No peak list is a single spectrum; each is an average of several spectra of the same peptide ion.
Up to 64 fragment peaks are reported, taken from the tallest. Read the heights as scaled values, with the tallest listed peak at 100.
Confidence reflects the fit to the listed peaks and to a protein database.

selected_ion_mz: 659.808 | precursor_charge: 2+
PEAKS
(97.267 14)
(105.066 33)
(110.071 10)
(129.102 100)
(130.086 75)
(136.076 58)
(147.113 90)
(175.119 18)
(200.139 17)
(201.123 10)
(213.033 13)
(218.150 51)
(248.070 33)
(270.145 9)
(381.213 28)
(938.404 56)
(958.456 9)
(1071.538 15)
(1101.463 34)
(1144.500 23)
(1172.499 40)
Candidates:
1. SC[Carbamidomethyl]LERYEYAK [99%]
Modified residues: carbamidomethylation on C2
Theoretical neutral mass: 1317.6023 Da
Source protein: Ribonuclease I (rna, P21338)
Protein positions: 146-155
Order not fixed by the main ion series: S1-C2, E4-E7
Assigned peaks: 129.102 [y1-H2O] | 147.113 [y1] | 130.086 [y1-NH3] | 136.076 [Y immonium] | 938.404 [b7] | 218.150 [y2] | 1172.499 [b9] | 1101.463 [b8] | 248.070 [b2] | 381.213 [y3] | 1144.500 [a9] | 200.139 [y2-H2O] | 1071.538 [y8] | 201.123 [y2-NH3] | 958.456 [y7]

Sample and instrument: Sample origin: Escherichia coli. The peptide ions were fragmented by HCD.